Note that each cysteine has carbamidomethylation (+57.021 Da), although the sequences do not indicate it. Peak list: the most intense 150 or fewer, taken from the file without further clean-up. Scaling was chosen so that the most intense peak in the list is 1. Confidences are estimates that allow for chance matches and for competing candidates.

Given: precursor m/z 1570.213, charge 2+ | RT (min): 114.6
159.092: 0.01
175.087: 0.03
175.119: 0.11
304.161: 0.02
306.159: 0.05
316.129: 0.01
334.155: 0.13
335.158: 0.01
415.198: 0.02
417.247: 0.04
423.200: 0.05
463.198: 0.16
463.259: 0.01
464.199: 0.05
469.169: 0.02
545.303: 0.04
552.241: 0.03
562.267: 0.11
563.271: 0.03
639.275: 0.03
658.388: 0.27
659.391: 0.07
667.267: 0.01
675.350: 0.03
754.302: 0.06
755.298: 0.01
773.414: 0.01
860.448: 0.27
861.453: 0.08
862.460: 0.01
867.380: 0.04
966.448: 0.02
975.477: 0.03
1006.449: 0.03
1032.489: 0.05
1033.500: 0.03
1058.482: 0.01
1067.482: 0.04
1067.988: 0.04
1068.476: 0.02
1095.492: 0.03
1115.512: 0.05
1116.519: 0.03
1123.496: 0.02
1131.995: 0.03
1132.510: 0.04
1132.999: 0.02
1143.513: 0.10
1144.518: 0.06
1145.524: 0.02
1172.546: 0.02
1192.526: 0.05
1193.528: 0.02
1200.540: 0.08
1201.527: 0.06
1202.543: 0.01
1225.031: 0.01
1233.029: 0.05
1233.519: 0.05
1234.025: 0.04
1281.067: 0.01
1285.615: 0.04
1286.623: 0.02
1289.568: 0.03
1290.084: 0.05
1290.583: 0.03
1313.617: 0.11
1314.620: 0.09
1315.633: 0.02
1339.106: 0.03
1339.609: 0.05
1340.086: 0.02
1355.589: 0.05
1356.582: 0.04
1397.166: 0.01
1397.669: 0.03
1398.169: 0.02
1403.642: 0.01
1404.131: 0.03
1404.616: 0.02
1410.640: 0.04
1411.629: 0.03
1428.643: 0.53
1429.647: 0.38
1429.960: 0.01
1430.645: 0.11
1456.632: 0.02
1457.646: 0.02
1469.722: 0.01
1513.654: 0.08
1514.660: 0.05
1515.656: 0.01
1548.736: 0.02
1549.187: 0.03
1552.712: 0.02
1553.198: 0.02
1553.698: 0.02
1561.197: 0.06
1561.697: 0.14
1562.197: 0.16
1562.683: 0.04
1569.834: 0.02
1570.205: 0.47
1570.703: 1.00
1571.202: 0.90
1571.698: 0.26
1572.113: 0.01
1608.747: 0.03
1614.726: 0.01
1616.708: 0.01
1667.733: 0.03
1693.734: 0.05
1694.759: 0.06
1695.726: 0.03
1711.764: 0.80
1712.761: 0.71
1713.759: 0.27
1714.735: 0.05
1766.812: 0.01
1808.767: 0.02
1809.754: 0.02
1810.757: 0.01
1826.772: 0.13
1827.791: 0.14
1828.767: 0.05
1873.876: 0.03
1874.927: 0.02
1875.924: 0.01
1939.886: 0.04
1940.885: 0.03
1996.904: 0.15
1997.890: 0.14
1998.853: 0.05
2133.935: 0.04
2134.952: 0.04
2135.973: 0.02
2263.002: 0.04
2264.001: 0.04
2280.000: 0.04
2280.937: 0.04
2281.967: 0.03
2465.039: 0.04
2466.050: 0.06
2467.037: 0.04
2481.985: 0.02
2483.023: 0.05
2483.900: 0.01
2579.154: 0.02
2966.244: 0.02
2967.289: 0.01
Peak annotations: 159.09 = imm(W) | 175.12 = y1 | 304.16 = y2 | 306.16 = a2 | 316.13 = int WE | 334.16 = b2 | 335.16 = b2 M+1 | 415.20 = int WEV | 417.25 = y3 | 423.20 = int HGID | 463.20 = b3 | 464.20 = b3 M+1 | 469.17 = int SDEH | 545.30 = y4 | 562.27 = b4 | 563.27 = b4 M+1 | 658.39 = y5 | 659.39 = y5 M+1 | 675.35 = b5 | 773.41 = y6 | 860.45 = y7 | 861.45 = y7 M+1 | 862.46 = y7 M+2 | 975.48 = y8 | 1006.45 = b8 | 1032.49 = y9 | 1033.50 = y9 M+1 | 1058.48 = y19-H2O++ | 1067.48 = y19++ | 1067.99 = y19++ M+1 | 1115.51 = a9 | 1116.52 = a9 M+1 | 1123.50 = y20-NH3++ | 1132.00 = y20++ | 1143.51 = b9 | 1144.52 = b9 M+1 | 1145.52 = b9 M+2 | 1192.53 = y10 | 1193.53 = y10 M+1 | 1200.54 = b10 | 1233.03 = y22++ | 1281.07 = y23-NH3++ | 1285.62 = a11 | 1286.62 = a11 M+1 | 1289.57 = y23++ | 1313.62 = b11 | 1314.62 = b11 M+1 | 1315.63 = b11 M+2 | 1339.11 = y24++ | 1339.61 = y24++ M+1 | 1355.59 = y11 | 1356.58 = y11 M+1 | 1403.64 = y25++ | 1410.64 = b12-H2O | 1428.64 = b12 | 1429.65 = b12 M+1 | 1430.65 = b12 M+2 | 1456.63 = y12 | 1457.65 = y12 M+1 | 1513.65 = y13 | 1514.66 = y13 M+1 | 1515.66 = y13 M+2 | 1561.20 = parent-H2O++ | 1561.70 = parent-NH3++ | 1562.20 = parent-NH3++ M+1 | 1570.21 = parent++ | 1570.70 = parent++ M+1 | 1571.20 = parent++ M+2 | 1571.70 = parent++ M+3 | 1608.75 = b14-H2O | 1614.73 = y14 | 1693.73 = y15-H2O | 1694.76 = y15-NH3 | 1711.76 = y15 | 1712.76 = y15 M+1 | 1713.76 = y15 M+2 | 1766.81 = b16-H2O | 1808.77 = y16-H2O | 1826.77 = y16 | 1827.79 = y16 M+1 | 1939.89 = y17 | 1940.89 = y17 M+1 | 1996.90 = y18 | 2133.94 = y19 | 2134.95 = y19 M+1 | 2135.97 = y19 M+2 | 2263.00 = y20 | 2264.00 = y20 M+1 | 2465.04 = y22 | 2466.05 = y22 M+1 | 2467.04 = y22 M+2 | 2481.99 = b22
Ranking:
  FWEVISDEHGIDPTGTYCGDSDLQLER	very strong
Mods: only the fixed ones; Calculated monoisotopic mass: 3138.3877 Da; Intensity explained: 85%; Backbone bonds with an ion: 24 of 26; Residues whose order the peaks leave open: F1-W2, S6-D7

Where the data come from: Protein cleavage by trypsin. The peptides were measured on Q Exactive.